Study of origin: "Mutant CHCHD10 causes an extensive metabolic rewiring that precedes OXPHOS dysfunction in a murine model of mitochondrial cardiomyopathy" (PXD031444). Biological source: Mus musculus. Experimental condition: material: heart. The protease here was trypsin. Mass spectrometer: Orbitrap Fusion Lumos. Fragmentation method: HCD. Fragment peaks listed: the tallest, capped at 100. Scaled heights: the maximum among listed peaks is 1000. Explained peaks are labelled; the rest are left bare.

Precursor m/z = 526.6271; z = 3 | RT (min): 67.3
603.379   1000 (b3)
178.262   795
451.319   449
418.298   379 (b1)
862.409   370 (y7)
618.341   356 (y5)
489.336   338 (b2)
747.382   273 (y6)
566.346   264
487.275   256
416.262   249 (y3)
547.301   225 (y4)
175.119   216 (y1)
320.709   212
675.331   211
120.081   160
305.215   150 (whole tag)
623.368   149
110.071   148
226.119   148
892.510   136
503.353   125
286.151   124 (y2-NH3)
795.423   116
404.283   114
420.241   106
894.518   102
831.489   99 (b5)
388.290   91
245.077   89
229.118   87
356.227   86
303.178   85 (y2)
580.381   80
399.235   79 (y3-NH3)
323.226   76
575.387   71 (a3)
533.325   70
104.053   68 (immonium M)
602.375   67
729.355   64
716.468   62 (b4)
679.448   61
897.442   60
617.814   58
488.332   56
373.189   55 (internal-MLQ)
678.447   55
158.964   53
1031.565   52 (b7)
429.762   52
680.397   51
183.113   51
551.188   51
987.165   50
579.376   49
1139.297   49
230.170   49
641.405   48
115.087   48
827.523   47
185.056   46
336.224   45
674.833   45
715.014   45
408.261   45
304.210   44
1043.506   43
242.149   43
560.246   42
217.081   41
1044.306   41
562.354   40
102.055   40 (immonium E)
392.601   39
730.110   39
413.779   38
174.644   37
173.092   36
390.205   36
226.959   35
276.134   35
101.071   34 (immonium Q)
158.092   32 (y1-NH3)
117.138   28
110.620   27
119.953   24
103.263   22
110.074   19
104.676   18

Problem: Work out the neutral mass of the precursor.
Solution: That works out to 1576.859 Da: (m/z − 1.00728) × 3.

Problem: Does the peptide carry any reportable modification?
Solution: Yes, namely a TMTpro tag on the N-terminus.

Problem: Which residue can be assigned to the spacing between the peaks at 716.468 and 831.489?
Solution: The distance between the peaks is 115.021, which fits the residue mass of aspartate (D), 115.027.

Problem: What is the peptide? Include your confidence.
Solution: (+304.21)-LANIDEAMLQR (almost certain)

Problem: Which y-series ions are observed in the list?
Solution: y1, y2, y3, y4, y5, y6 and y7.

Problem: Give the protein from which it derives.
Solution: Arginine--tRNA ligase, cytoplasmic (Rars1, Q9D0I9), residues 547 to 557.

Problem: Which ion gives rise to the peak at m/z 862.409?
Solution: For m/z 862.409, the assignment is y7: the last 7 residues (DEAMLQR), charge 1+.

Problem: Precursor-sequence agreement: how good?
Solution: The deviation from the calculated m/z of 526.6262 is +1.7 ppm.